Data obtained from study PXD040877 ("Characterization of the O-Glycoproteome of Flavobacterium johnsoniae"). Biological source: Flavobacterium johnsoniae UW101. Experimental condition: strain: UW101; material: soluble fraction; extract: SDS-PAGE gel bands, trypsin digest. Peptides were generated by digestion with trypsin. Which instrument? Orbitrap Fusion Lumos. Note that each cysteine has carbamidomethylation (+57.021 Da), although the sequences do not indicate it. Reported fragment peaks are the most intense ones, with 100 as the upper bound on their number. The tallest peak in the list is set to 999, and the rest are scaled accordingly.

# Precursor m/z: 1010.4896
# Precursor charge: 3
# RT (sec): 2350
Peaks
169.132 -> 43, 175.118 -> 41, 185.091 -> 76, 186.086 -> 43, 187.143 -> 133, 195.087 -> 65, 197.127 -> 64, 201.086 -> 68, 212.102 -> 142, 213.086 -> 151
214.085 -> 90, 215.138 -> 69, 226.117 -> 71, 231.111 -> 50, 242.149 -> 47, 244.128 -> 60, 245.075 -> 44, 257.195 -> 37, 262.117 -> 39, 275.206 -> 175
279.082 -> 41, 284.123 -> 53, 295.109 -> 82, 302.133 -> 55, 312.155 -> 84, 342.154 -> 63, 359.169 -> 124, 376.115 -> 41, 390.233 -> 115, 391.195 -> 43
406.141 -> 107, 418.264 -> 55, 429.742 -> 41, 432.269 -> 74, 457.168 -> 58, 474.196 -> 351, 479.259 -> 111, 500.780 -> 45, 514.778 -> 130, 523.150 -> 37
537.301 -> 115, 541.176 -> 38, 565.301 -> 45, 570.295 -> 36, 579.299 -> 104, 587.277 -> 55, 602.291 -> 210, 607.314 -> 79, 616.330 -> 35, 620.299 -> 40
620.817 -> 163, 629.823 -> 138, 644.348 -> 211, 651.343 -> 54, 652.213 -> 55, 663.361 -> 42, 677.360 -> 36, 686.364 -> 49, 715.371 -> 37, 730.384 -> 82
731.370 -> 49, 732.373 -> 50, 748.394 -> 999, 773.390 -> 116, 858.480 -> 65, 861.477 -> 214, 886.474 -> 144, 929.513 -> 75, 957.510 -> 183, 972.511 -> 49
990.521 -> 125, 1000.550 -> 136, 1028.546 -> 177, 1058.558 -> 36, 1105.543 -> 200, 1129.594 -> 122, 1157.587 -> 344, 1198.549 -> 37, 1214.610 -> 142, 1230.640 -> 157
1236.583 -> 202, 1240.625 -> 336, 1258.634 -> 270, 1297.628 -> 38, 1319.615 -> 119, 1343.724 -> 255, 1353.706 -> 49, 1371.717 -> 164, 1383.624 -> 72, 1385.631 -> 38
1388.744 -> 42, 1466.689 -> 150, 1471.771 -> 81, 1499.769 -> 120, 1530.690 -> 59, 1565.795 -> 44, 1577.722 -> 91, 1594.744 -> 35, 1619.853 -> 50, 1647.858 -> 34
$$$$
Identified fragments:
m/z 185.091: internal-PD-CO
m/z 187.143: internal-TI-CO
m/z 197.127: internal-TI-H2O
m/z 201.086: internal-AE
m/z 212.102: internal-PN
m/z 213.086: internal-PD
m/z 215.138: internal-TI
m/z 242.149: internal-IQ
m/z 244.128: internal-DK
m/z 245.075: internal-DE
m/z 257.195: y2-H2O
m/z 262.117: internal-NF
m/z 275.206: y2
m/z 279.082: internal-M[Oxidation]M
m/z 284.123: internal-AET-H2O
m/z 295.109: internal-FM[Oxidation]
m/z 302.133: internal-AET
m/z 359.169: internal-PNF
m/z 376.115: internal-MDE
m/z 390.233: y3
m/z 391.195: internal-FDK
m/z 432.269: b3
m/z 474.196: internal-PNFD
m/z 479.259: b8++
m/z 514.778: b9++
m/z 523.150: internal-M[Oxidation]MDE
m/z 537.301: y4
m/z 541.176: internal-FM[Oxidation]MD
m/z 570.295: b10-H2O++
m/z 579.299: b10++
m/z 602.291: internal-PNFDK
m/z 620.817: b11-H2O++
m/z 629.823: b11++
m/z 644.348: b5
m/z 651.343: y5
m/z 677.360: b12-H2O++
m/z 686.364: b12++
m/z 730.384: y6-H2O
m/z 731.370: y6-NH3
m/z 748.394: y6
m/z 773.390: b6
m/z 858.480: a7
m/z 861.477: y7
m/z 886.474: b7
m/z 929.513: a8
m/z 957.510: b8
m/z 972.511: y8-H2O
m/z 990.521: y8
m/z 1000.550: a9
m/z 1028.546: b9
m/z 1105.543: y9
m/z 1129.594: a10
m/z 1157.587: b10
m/z 1230.640: a11
m/z 1236.583: y10
m/z 1240.625: b11-H2O
m/z 1258.634: b11
m/z 1319.615: y11-CH4SO
m/z 1343.724: a12
m/z 1353.706: b12-H2O
m/z 1371.717: b12
m/z 1383.624: y11
m/z 1466.689: y12-CH4SO
m/z 1499.769: b13
m/z 1530.690: y12
m/z 1594.744: y13-CH4SO
Potential peptides: {"FKRPDELAAETIQFM[Oxidation]MDELPNFDKK": 0.95, "FKRPDELAAETIQFMM[Oxidation]DELPNFDKK": 0.05}
Precursor mass error: -6.7 ppm | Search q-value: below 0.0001 | Measured neutral mass: 3028.447 Da